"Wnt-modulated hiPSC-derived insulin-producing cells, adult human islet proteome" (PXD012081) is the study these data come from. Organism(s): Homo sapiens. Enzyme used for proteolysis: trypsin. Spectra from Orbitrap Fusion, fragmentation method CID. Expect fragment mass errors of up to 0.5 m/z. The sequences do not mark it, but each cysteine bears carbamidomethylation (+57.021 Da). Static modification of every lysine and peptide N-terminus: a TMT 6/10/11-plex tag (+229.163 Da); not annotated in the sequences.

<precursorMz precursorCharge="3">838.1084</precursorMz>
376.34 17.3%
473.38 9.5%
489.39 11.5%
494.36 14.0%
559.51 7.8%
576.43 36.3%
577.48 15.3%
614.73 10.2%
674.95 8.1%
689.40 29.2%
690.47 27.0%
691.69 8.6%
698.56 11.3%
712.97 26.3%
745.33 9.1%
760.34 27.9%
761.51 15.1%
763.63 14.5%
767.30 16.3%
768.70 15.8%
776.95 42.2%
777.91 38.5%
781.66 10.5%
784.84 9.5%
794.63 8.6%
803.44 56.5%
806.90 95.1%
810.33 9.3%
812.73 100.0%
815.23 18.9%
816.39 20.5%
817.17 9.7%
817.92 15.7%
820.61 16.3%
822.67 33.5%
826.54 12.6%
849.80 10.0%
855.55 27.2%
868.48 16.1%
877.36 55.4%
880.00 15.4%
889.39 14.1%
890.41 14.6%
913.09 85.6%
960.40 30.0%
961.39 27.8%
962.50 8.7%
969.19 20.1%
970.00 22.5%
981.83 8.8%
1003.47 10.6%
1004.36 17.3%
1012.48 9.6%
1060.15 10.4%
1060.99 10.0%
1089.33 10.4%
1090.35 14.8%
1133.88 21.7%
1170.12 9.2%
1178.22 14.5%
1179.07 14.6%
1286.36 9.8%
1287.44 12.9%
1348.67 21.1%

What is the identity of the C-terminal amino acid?
K (lysine).

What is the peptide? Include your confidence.
DQGLGDNGATQHEAEALSLK
Posterior probability: 0.99

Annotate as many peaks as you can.
- 376.34: y_1
- 489.39: y_2
- 576.43: y_3
- 689.40: y_4
- 760.34: y_5
- 889.39: y_6
- 960.40: y_7
- 849.80: y_14(2+)
- 815.23: b_6
- 1286.36: b_11
- 776.95: b_13(2+)
- 812.73: b_14(2+)
- 877.36: b_15(2+)
- 1012.48: b_18(2+)
- 559.51: y_3-NH3
- 803.44: b_14-H2O(2+)
- 1003.47: b_18-H2O(2+)
- 1060.15: b_19-H2O(2+)
- 577.48: y_3+i
- 761.51: y_5+i